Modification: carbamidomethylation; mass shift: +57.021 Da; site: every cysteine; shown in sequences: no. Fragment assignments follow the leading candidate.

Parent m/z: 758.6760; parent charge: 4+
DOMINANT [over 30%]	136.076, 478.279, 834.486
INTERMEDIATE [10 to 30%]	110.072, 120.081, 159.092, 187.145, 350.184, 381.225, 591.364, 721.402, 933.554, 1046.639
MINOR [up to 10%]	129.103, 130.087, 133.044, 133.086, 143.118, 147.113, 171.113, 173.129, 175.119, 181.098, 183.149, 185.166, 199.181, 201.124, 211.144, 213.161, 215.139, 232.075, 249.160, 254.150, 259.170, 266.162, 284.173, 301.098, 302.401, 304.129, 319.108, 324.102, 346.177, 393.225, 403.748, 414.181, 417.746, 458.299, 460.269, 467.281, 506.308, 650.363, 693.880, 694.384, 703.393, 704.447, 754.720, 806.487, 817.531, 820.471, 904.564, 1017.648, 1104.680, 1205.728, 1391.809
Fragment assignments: 147.113 = y1 +K; 284.173 = y2 +H; 381.225 = y3 +P; 478.279 = y4 +P; 591.364 = y5 +L; 704.447 = y6 +L; 817.531 = y7 +L; 904.564 = y8 +S; 1017.648 = y9 +L; 1104.680 = y10 +S; 1205.728 = y11 +T; 1391.809 = y12 +W; 393.225 = b4; 506.308 = b5 +L; 650.363 = b7 +GS; 721.402 = b8 +A; 834.486 = b9 +L; 417.746 = b9^2; 933.554 = b10 +V; 467.281 = b10^2; 1046.639 = b11 +L; 129.103 = y1-H2O; 130.087 = y1-NH3; 266.162 = y2-H2O; 460.269 = y4-H2O; 703.393 = b8-H2O; 806.487 = a9; 143.118 = int. LG-CO; 171.113 = int. LG; 173.129 = int. SL-CO; 183.149 = int. LP-CO; 185.166 = int. LV-CO; 201.124 = int. SL; 211.144 = int. LP; 213.161 = int. LV; 232.075 = int. CA; 301.098 = int. CAS-H2O; 319.108 = int. CAS; 324.102 = int. YC; 110.072 = imm. H; 133.044 = imm. C(cam); 136.076 = imm. Y; 159.092 = imm. W
ID: LAAHLGSALVLYCASLWTSLSLLLPPHK - very high
Molecular formula: C142H227N35O36S
Calculated mass: 3030.6729 Da
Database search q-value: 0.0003
From protein: Heme A synthase COX15 (COX15, Q7KZN9)
Protein positions: 223-250
Species: Homo sapiens
Precursor neutral mass: 3030.675 Da
Order not fixed by the main ion series: L1-H4, G6-S7, Y12-L16

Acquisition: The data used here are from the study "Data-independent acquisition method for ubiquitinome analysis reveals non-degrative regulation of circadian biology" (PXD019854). The sample was sourced from Homo sapiens. Experimental condition: strain: U2OS; material: cells; treatment: MG132 (proteasome inhibitor); dose: 10 µM; time: 4 h; medium: DMEM with 10% fetal bovine serum; extract: diGly (K-ε-GG) antibody enrichment; fraction: pool P2. Protease: trypsin. The instrument was Q Exactive, and the fragmentation method was HCD.